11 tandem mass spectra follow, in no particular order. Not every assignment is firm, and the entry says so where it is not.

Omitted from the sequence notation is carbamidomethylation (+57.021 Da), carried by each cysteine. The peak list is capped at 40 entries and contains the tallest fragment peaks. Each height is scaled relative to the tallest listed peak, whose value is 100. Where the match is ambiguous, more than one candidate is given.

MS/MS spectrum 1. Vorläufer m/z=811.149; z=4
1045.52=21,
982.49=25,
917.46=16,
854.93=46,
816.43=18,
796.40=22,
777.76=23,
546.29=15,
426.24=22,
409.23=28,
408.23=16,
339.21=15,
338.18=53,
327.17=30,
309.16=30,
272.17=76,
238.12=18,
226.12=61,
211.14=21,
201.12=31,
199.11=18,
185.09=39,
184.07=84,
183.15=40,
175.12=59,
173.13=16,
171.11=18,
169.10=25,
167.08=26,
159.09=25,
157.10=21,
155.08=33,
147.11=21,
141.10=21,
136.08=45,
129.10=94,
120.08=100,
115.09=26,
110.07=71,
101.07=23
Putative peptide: no peptide assigned

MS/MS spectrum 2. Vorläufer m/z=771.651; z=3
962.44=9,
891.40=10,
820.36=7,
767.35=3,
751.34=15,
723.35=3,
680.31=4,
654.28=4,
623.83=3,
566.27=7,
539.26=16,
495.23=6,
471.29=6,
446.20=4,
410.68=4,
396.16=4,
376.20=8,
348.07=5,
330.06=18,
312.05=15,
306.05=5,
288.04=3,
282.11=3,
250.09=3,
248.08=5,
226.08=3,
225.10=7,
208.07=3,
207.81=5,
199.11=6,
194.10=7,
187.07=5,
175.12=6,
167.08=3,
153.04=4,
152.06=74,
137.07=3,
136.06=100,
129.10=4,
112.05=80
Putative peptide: SHGNVAGGSQGGGGEAAS[Phospho]PDYSNR with an M+1 precursor
Certainty: high, 99%
Intensity explained: 23% | Bonds covered: 11 of 23
Fragment matches:
y1	175.12
b2	225.10
y3	376.20
b4	396.16
y7-H3PO4++	410.68
y8-H3PO4++	446.20
b5	495.23
y4	539.26
b6	566.27
y5	654.28
b8	680.31
y6	751.34
b9	767.35
y7-H3PO4	820.36
y8-H3PO4	891.40
y9-H3PO4	962.44

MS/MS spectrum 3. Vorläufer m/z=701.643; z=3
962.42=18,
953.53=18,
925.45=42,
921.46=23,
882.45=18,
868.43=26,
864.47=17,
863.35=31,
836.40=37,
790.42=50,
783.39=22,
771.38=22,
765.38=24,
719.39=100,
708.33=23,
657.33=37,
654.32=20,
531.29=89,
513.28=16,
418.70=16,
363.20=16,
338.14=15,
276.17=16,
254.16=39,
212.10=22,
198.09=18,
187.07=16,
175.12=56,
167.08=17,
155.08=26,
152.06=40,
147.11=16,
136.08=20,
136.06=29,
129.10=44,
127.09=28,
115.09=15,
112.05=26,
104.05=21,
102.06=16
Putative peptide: unassigned

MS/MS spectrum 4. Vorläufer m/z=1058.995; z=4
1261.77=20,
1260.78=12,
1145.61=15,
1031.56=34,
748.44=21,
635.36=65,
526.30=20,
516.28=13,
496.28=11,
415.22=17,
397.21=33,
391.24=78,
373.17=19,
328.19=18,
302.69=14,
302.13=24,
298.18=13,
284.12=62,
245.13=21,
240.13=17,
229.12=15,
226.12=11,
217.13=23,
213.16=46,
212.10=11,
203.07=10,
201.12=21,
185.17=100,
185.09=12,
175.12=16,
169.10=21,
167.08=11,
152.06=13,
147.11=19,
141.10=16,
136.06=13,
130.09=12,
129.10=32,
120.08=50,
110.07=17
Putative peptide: none found

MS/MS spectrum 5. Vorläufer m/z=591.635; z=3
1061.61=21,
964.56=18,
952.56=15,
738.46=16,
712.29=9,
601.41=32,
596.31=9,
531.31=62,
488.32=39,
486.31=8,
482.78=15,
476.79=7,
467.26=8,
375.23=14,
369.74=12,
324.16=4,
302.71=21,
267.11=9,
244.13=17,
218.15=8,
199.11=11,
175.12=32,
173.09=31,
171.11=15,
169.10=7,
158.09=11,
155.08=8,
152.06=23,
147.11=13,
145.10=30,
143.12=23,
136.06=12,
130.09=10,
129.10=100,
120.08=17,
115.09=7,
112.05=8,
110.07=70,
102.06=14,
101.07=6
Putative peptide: KTS[Phospho]SVEPPEHIISLR
Certainty: low, 40%
Not ruled out: KTSS[Phospho]VEPPEHIISLR - very low, 30%; KT[Phospho]SSVEPPEHIISLR - very low, 30%
Fragment matches for the first candidate:
imm. E	102.06
imm. H	110.07
y1-NH3	158.09
y1	175.12
int. EH	267.11
int. EPP	324.16
y6++	369.74
y3	375.23
y8++	482.78
y4	488.32
y9++	531.31
y5	601.41
b6	712.29
y6	738.46
y8	964.56
y9	1061.61

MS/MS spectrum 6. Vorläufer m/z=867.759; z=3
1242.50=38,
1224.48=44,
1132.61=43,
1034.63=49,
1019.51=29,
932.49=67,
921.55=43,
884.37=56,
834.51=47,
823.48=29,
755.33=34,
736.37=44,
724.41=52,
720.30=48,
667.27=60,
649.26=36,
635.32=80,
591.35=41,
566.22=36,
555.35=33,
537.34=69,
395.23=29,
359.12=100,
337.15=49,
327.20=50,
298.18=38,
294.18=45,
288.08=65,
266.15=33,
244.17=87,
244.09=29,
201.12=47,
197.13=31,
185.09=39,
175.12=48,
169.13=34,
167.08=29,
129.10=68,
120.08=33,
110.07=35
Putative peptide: unassigned

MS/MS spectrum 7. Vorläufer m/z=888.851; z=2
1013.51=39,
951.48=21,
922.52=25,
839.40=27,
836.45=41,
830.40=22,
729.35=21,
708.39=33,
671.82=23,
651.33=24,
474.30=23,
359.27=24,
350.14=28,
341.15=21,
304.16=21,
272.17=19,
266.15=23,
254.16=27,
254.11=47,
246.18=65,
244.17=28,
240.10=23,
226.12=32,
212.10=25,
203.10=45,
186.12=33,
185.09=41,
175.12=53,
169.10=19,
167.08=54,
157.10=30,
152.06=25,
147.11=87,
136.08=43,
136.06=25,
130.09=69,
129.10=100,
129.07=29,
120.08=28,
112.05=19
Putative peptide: TTSS[Phospho]TS[Phospho]TDGASFDIVK
Certainty: very low, 20%
Not ruled out: TTSST[Phospho]S[Phospho]TDGASFDIVK - very low, 20%; TTSS[Phospho]T[Phospho]STDGASFDIVK - very low, 15%; TTS[Phospho]STS[Phospho]TDGASFDIVK - very low, 10%
Fragment matches for the first candidate:
imm. F	120.08
y1-H2O	129.10
y1-NH3	130.09
y1	147.11
b2-H2O	185.09
b2	203.10
y2	246.18
int. SFD	350.14
y3	359.27
y4	474.30
y6	708.39
y8	836.45
y9	951.48

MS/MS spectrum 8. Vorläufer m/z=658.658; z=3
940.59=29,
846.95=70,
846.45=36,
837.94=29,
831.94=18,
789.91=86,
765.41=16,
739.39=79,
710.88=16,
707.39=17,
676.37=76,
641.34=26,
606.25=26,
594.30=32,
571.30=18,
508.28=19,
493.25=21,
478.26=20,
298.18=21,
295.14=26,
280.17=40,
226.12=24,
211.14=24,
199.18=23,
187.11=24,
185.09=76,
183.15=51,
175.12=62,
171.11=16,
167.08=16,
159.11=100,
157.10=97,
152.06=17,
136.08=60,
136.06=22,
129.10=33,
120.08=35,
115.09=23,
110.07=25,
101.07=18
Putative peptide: SPLTGS[Phospho]PLWASRPSPANR
Certainty: high, 99%
Intensity explained: 56% | Bonds covered: 7 of 17
Fragment matches:
a2	157.10
b2-H2O	167.08
y1	175.12
int. PL-CO	183.15
b2	185.09
int. PL	211.14
b3-H2O	280.17
b3	298.18
y9++	478.26
y10++	571.30
y6	641.34
y12++	676.37
y13-H3PO4++	710.88
y14-H3PO4++	739.39
y15-H3PO4++	789.91
y16-H3PO4++	846.45
y16-H3PO4++ isotope	846.95

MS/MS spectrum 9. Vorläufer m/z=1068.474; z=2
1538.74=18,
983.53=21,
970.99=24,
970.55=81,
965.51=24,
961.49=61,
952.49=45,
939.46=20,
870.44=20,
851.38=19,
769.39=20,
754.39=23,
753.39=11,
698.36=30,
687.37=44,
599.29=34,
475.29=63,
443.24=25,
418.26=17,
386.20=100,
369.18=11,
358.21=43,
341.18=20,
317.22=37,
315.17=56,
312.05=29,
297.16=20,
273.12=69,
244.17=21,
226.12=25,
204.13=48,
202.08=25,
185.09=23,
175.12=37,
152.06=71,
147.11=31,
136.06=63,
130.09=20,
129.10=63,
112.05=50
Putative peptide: RNTASS[Phospho]VATLS[Phospho]SNPDGTLGK
Certainty: low, 50%
Not ruled out: RNTAS[Phospho]SVATLS[Phospho]SNPDGTLGK - very low, 20%; RNTASS[Phospho]VATLSS[Phospho]NPDGTLGK - very low, 15%; RNTAS[Phospho]SVATLSS[Phospho]NPDGTLGK - very low, 5%
Fragment matches for the first candidate:
y1-H2O	129.10
y1-NH3	130.09
y1	147.11
y2	204.13
y3	317.22
y4	418.26
b4	443.24
y5	475.29
b6-H3PO4	599.29
y7	687.37
b7-H3PO4	698.36
b8-H3PO4	769.39
b9-H3PO4	870.44
b10-H3PO4	983.53

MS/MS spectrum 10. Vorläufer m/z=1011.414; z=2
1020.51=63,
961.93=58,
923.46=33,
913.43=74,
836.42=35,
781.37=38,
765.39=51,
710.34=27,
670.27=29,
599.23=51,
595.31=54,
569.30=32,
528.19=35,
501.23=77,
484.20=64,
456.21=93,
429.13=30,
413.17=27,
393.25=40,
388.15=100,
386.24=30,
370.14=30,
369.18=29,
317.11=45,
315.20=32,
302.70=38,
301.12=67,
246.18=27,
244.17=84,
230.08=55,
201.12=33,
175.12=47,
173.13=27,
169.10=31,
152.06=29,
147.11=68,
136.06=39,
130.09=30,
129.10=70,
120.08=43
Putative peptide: none found

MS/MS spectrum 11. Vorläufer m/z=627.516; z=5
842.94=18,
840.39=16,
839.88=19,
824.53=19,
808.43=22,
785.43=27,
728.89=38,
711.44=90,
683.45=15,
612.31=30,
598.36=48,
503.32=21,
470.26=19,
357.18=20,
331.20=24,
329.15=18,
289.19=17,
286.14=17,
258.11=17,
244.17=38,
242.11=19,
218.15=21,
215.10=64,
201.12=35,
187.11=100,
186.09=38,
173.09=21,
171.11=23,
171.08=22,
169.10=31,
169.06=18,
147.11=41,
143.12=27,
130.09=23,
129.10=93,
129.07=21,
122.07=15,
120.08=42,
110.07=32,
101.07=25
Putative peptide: unassigned

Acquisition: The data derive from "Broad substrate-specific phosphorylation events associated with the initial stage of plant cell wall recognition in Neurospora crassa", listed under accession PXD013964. The specimen is from Neurospora crassa. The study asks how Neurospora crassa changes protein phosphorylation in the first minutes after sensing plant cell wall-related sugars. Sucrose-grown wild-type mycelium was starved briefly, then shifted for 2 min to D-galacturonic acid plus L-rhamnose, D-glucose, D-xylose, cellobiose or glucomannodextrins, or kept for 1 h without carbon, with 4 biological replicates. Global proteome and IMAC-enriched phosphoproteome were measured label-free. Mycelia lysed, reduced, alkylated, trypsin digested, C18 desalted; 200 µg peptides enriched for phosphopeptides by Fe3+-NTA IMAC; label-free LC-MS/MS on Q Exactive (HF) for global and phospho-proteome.